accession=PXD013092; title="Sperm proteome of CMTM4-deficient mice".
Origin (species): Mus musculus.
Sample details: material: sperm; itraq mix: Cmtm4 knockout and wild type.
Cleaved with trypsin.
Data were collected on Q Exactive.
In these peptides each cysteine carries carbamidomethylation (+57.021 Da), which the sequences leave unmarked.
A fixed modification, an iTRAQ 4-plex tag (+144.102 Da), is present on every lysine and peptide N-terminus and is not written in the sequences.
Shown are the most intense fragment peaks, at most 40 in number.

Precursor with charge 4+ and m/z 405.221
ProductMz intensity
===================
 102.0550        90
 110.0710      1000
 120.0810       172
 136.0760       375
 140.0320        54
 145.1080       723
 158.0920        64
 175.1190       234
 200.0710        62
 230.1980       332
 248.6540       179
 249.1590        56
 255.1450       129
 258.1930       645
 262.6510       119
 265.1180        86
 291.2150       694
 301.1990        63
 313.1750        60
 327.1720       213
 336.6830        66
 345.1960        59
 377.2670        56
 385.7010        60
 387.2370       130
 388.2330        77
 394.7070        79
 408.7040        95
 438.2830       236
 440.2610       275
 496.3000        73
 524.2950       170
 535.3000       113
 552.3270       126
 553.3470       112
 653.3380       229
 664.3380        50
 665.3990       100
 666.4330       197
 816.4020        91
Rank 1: LEHEYIHNFK
Posterior probability: 0.99
Could also be: none close
Modifications: only the fixed ones | Calculated mass: 1616.8555 Da | Bonds covered: 9 of 9 | Measured neutral mass: 1616.855 Da
Ions assigned: 102.0550 immonium E; 110.0710 immonium H; 120.0810 immonium F; 136.0760 immonium Y; 145.1080 tag ion; 230.1980 a1; 258.1930 b1; 262.6510 b3^2+; 291.2150 y1; 327.1720 b4^2+; 336.6830 y4-NH3^2+; 345.1960 y4^2+; 387.2370 b2; 408.7040 b5^2+; 438.2830 y2; 496.3000 a3; 524.2950 b3; 535.3000 y3-NH3; 552.3270 y3; 653.3380 b4; 664.3380 b9^2+; 816.4020 b5